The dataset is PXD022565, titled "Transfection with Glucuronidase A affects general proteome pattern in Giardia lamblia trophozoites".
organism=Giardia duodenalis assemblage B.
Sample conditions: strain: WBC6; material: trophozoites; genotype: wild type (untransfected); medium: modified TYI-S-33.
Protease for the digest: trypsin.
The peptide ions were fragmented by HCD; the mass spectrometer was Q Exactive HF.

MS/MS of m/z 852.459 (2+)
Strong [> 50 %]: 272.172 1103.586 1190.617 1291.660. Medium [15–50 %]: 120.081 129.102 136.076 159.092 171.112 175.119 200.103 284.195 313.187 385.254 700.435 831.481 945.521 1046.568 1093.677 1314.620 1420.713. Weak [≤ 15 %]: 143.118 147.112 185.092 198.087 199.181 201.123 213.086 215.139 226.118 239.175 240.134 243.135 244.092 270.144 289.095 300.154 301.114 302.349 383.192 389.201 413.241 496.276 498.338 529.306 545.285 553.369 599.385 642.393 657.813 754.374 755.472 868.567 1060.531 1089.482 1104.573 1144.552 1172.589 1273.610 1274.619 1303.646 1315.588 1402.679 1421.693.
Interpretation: LGIETSGTNMTTLIPR [90%]
Molecular formula: C72H126N20O25S | Monoisotopic mass: 1702.8924 Da | Cleavages seen: 14 of 15 | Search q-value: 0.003 | From protein: Cytosolic HSP70 (QR46_4664, A0A132NNL3) | Protein positions: 430-445 | Specificity: one end was not made by the enzyme
Fragment ions: 175.119: y1; 272.172: y2; 385.254: y3; 498.338: y4; 599.385: y5; 700.435: y6; 831.481: y7; 945.521: y8; 1046.568: y9; 1103.586: y10; 1190.617: y11; 1291.660: y12; 1420.713: y13; 171.112: b2; 284.195: b3; 413.241: b4; 1172.589: y11-H2O; 1274.619: y12-NH3; 1402.679: y13-H2O; 496.276: b5-H2O; 143.118: a2; 215.139: int. TL; 243.135: int. IE; 300.154: int. GIE